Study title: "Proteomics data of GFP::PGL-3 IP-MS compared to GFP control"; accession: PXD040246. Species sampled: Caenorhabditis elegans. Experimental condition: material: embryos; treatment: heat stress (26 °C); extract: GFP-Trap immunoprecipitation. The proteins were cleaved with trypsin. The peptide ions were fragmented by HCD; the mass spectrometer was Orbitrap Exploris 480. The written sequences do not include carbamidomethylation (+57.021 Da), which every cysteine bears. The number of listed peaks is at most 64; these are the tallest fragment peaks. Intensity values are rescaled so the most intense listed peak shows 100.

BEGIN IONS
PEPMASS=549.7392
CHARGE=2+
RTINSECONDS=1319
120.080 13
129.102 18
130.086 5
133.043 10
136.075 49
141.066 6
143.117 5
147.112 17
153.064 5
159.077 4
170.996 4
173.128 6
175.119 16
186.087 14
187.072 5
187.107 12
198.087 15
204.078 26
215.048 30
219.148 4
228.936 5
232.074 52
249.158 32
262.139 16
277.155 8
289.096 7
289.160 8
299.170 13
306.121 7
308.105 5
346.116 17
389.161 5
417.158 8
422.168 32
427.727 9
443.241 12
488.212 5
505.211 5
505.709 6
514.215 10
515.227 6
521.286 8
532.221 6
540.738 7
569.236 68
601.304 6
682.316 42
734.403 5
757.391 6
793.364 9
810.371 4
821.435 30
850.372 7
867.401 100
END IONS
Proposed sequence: ACGQIFCDK
Estimated probability: 99%
Could also be: n/a
PTMs: only the fixed ones; Molecular formula: C45H71N13O15S2; Precursor mass error: +0.4 ppm; Explained intensity: 62%; Bond coverage: 8 of 8; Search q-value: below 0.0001; Precursor neutral mass: 1097.464 Da; Order taken from the database: none
Assignments:
mz,ion
120.080,imm. F
129.102,y1-H2O
130.086,y1-NH3
133.043,imm. C(cam)
147.112,y1
186.087,int(GQ)
204.078,a2
232.074,b2
262.139,y2
289.096,b3
299.170,int(GQI)
308.105,int(FC)
346.116,int(CGQ)
389.161,a4
417.158,b4
422.168,y3
505.211,y8-H2O 2+
505.709,y8-NH3 2+
514.215,y8 2+
540.738,precursor-H2O 2+
569.236,y4
682.316,y5
793.364,y6-NH3
810.371,y6
850.372,y7-NH3
867.401,y7